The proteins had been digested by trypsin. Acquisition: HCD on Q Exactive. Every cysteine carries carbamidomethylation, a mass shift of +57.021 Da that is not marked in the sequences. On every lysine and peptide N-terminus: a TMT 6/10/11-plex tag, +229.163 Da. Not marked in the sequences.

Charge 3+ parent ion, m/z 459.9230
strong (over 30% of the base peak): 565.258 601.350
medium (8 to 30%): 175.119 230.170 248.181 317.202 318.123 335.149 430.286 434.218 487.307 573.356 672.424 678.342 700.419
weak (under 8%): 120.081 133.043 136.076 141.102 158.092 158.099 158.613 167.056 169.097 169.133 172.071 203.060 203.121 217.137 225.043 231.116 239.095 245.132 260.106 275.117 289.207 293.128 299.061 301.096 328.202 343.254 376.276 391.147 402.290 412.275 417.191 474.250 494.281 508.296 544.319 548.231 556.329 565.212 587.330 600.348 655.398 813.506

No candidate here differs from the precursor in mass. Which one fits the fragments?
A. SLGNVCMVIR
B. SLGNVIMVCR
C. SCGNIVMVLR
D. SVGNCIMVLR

(B)
A count of matched b and y ions gives 7 for A, 11 for B, 2 for C and 3 for D.

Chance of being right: 99%
Marked peaks: 175.12 y1, 335.15 y2, 434.22 y3, 565.26 y4, 678.34 y5, 317.20 b1, 430.29 b2, 487.31 b3, 601.35 b4, 700.42 b5, 813.51 b6, 158.09 y1-NH3, 318.12 y2-NH3, 417.19 y3-NH3, 548.23 y4-NH3, 412.28 b2-H2O, 289.21 a1, 402.29 a2, 573.36 a4, 672.42 a5, 172.07 int(GN), 203.12 int(MV-CO), 217.14 int(IM-CO), 231.12 int(MV), 245.13 int(IM), 260.11 int(VC), 391.15 int(MVC), 133.04 imm(C(cam)), 230.17 intact tag